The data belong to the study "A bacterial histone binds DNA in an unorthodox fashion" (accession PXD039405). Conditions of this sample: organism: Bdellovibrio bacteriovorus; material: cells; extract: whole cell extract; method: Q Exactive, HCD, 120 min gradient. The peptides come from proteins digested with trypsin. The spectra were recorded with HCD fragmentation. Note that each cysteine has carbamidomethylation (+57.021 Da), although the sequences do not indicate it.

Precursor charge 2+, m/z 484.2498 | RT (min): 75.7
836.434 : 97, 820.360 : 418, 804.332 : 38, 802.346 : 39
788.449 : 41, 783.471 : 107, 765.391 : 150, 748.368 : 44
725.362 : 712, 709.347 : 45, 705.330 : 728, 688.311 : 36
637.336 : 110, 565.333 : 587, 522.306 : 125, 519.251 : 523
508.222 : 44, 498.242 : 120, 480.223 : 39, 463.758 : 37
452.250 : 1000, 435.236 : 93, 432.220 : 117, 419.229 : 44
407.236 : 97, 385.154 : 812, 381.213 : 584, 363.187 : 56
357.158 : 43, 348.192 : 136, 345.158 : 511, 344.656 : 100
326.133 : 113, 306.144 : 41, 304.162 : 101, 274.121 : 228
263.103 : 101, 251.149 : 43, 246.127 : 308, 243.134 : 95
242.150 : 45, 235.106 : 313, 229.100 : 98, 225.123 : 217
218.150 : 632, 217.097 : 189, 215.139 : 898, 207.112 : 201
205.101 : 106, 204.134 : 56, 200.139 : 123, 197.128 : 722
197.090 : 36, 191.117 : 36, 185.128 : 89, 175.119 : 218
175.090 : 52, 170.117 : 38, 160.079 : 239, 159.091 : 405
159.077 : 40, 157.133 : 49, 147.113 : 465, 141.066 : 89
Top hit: ELCLAYAK (0.99)
Modifications: only the fixed ones; Formula: C43H70N10O13S; Monoisotopic mass: 966.4845 Da; Mass error: +0.6 ppm; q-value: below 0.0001; Neutral mass: 966.485 Da; Order taken from the database: E1-L2
Fragment annotation: 147.113 is y1, 157.133 is internal-LA-28, 185.128 is internal-LA, 200.139 is y2-18, 207.112 is internal-AY-28, 215.139 is a2, 218.150 is y2, 225.123 is b2-18, 235.106 is internal-AY, 243.134 is b2, 246.127 is internal-LC-28, 274.121 is internal-LC, 306.144 is internal-AYA, 345.158 is internal-CLA, 348.192 is internal-LAY, 363.187 is y6^2+, 381.213 is y3, 385.154 is b3-18, 419.229 is internal-LAYA, 452.250 is y4, 498.242 is b4-18, 508.222 is internal-CLAY, 565.333 is y5, 725.362 is y6
Probably mixed in: FDWSQER (2+, m/z 484.22): 175.119 is y1, 263.103 is b2, 304.162 is y2, 432.220 is y3, 519.251 is y4, 705.330 is y5, 820.360 is y6